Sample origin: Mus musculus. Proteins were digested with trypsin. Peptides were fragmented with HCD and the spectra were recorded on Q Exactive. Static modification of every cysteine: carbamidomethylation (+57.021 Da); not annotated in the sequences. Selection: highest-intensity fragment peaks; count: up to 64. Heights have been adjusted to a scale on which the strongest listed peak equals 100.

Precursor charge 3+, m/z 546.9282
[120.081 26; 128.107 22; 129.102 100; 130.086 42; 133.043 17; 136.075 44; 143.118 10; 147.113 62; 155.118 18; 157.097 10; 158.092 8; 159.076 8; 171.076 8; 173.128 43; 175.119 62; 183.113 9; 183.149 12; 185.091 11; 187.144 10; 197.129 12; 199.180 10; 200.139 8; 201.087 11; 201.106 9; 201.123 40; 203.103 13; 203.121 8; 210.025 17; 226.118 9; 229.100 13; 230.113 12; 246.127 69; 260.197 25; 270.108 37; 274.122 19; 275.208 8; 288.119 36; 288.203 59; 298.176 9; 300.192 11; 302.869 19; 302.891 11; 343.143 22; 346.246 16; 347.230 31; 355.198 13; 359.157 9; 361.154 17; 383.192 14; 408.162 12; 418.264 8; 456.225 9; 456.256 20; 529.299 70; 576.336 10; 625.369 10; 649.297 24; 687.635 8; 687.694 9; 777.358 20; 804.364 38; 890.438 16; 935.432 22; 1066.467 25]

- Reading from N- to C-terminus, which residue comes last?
  Lysine, i.e. K.

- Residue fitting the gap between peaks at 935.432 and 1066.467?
  Peak-to-peak difference 131.035; matches methionine (M), residue mass 131.040.

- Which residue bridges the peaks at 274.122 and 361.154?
  They sit 87.032 apart, and that matches serine (S) (residue mass 87.032).

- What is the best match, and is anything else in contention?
  CLSLVMDDETEAKK [secure, 99%]

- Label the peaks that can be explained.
  129.102 y1-H2O; 246.127 a2; 147.113 y1; 130.086 y1-NH3; 1066.467 y9; 935.432 y8; 343.143 b3-H2O; 274.122 b2; 133.043 a1; 361.154 b3; 346.246 y3; 300.192 internal-SLV; 576.336 y5; 456.225 b4-H2O; 275.208 y2

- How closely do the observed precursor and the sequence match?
  With a calculated m/z of 546.9286, the error comes to -0.8 ppm.